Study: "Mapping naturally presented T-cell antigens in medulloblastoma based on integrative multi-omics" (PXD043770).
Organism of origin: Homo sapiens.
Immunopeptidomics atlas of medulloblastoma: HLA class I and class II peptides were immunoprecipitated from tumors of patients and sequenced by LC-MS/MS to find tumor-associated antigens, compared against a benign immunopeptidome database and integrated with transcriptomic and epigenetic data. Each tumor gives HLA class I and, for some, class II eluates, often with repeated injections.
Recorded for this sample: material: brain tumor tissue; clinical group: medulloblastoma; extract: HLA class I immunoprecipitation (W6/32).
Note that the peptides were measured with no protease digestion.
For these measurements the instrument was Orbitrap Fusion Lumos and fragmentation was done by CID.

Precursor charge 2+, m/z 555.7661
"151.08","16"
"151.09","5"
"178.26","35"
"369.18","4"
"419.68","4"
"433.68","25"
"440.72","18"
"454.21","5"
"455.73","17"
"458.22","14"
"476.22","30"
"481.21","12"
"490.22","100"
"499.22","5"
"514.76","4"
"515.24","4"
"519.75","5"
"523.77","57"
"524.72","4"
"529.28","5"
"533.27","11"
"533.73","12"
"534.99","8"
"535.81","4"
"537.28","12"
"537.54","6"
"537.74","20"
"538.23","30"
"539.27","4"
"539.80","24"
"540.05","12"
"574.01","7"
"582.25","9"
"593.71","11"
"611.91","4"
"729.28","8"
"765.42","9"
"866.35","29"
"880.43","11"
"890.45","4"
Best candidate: TEDHVM(+15.99)HLL
ID confidence: firm
Also possible: none in contention
Monoisotopic mass: 1109.5175 Da
Bonds covered: 6 of 8
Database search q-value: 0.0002
Protein: HLA class II histocompatibility antigen gamma chain (CD74, P04233)
Residues: 138-146
Protein's organism: Homo sapiens
Residues whose order the peaks leave open: T1-E2, H4-V5
Matched peaks:
b7^2: 433.68
y7^2: 440.72
b8-18^2: 481.21
b8^2: 490.22
p-64^2: 523.77
y4: 529.28
b5: 582.25
b6: 729.28
y6: 765.42
b7: 866.35
y7: 880.43